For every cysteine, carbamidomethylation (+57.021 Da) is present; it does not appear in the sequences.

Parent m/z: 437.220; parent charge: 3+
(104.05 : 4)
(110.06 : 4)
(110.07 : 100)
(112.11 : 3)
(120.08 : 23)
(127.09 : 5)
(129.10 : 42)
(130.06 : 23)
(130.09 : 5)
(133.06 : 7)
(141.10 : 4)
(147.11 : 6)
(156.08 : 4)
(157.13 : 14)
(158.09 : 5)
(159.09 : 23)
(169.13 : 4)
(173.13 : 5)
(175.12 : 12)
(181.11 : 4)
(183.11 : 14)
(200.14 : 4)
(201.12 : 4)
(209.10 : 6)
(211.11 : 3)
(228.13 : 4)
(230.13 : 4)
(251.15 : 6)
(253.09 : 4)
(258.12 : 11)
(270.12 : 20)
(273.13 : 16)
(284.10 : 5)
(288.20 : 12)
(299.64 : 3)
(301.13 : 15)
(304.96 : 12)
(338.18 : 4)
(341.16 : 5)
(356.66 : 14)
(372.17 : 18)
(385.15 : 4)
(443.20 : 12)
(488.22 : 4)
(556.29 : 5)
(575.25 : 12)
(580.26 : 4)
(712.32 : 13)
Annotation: {"133.06": "y1", "270.12": "y2", "341.16": "y3", "488.22": "y4", "575.25": "y5", "712.32": "y6", "356.66": "y6++", "228.13": "b2", "253.09": "y2-NH3", "211.11": "b2-NH3", "200.14": "a2", "181.11": "int. AH-CO", "209.10": "int. AH", "230.13": "int. WA-CO", "251.15": "int. IH", "258.12": "int. WA", "273.13": "int. NW-CO", "301.13": "int. NW", "338.18": "int. IHS", "372.17": "int. NWA", "443.20": "int. HSFA", "110.07": "imm H", "120.08": "imm F", "159.09": "imm W"}
Candidate: INWAIHSFAHN (99%)
Modifications: none
Formula: C61H84N18O15
Explained intensity: 62%
Backbone bonds with an ion: 7 of 10
Species: Dreissena polymorpha
Observed mass: 1308.638 Da

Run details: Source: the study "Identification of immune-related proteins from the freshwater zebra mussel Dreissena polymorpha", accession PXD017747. The biological source of the sample is Dreissena polymorpha. Enzymatic digestion was performed using trypsin. For these measurements the instrument was Q Exactive HF.